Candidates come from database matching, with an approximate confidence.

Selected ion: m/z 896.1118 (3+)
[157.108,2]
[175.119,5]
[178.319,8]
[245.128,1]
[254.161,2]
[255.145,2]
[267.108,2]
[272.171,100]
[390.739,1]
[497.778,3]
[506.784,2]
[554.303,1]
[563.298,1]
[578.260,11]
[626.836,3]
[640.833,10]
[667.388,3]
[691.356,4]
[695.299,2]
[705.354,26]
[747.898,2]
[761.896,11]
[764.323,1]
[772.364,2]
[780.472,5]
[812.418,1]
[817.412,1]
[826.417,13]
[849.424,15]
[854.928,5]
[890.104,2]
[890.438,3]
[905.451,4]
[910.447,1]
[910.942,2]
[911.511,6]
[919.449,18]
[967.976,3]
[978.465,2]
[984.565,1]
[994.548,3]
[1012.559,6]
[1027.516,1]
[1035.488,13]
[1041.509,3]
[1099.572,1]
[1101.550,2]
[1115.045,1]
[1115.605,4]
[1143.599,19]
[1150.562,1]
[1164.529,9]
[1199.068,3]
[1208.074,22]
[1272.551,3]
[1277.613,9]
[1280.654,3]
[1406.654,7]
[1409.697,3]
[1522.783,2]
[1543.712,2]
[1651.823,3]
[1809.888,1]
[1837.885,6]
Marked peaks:
mz,ion
157.108,y_1-H2O
175.119,y_1
245.128,int(PF)
254.161,b_2
255.145,y_2-NH3
267.108,int(HE)
272.171,y_2
390.739,b_7^2+
497.778,b_9-H2O^2+
506.784,b_9^2+
554.303,b_5
563.298,b_10-H2O^2+
578.260,int(PFFAD)
640.833,b_11^2+
667.388,b_6
705.354,b_12^2+
761.896,b_13^2+
772.364,y_13^2+
780.472,b_7
817.412,b_14-H2O^2+
826.417,b_14^2+
849.424,y_7
854.928,b_15^2+
890.104,prec-H2O^3+
890.438,prec-NH3^3+
910.447,b_16-H2O^2+
910.942,b_16-NH3^2+
911.511,b_8
919.449,b_16^2+
967.976,b_17^2+
978.465,y_8
984.565,a_9
994.548,b_9-H2O
1012.559,b_9
1035.488,y_9
1041.509,b_18^2+
1115.045,b_19^2+
1115.605,a_10
1143.599,b_10
1150.562,b_20^2+
1164.529,y_10
1199.068,b_21-H2O^2+
1208.074,b_21^2+
1277.613,y_11
1280.654,b_11
1406.654,y_12
1409.697,b_12
1522.783,b_13
1543.712,y_13
1651.823,b_14
1809.888,a_16
1837.885,b_16
Candidates, best first:
1. RPTAQLLMTMHEIEGEPFFADPR (confidence 50%)
2. RPTAQLLMTMHELEGEPFFADPR (confidence 50%)

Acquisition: The sample: organism: Homo sapiens; method: Orbitrap Fusion Lumos, trypsin digest, EThcD. Cleaved with trypsin. Peptide fragmentation: HCD.